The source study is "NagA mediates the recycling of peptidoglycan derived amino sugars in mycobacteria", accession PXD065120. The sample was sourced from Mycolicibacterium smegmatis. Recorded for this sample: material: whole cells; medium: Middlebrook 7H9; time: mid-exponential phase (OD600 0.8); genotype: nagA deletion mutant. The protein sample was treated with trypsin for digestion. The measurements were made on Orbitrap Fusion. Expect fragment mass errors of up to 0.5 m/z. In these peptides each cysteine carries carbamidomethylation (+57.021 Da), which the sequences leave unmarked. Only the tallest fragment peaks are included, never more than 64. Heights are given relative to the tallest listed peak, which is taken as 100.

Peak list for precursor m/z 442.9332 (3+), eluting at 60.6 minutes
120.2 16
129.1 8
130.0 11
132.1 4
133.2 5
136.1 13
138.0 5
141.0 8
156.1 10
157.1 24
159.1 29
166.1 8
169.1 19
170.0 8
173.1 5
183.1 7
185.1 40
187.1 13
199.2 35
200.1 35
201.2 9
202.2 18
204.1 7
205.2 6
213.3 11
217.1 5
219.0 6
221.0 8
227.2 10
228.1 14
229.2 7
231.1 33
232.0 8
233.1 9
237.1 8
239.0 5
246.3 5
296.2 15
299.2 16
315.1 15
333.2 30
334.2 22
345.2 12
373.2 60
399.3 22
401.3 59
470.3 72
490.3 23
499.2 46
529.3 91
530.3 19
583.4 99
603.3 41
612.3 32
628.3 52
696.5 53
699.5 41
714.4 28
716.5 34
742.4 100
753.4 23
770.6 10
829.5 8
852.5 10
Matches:
1. RTDALANIALLR, secure
PTMs: none
Formula: C57H103N19O17
Theoretical neutral mass: 1325.7779 Da
Precursor mass error: -0.1 ppm
Bonds covered: 6 of 11
From protein: EthD domain-containing protein (MSMEI_3487, I7FEQ8)
Location: 115-126
Species: Mycolicibacterium smegmatis
Neutral mass: 1325.778 Da
Residues the ladder does not order: R1-T2, A4-L5, I8-A9, L10-R12
Labelled peaks:
129.1,a1
130.0,b2++
157.1,y1-H2O
187.1,b3++
315.1,b6++
345.2,a3
373.2,b3
401.3,y3
628.3,b6
699.5,y6
742.4,b7
753.4,y7-NH3
770.6,y7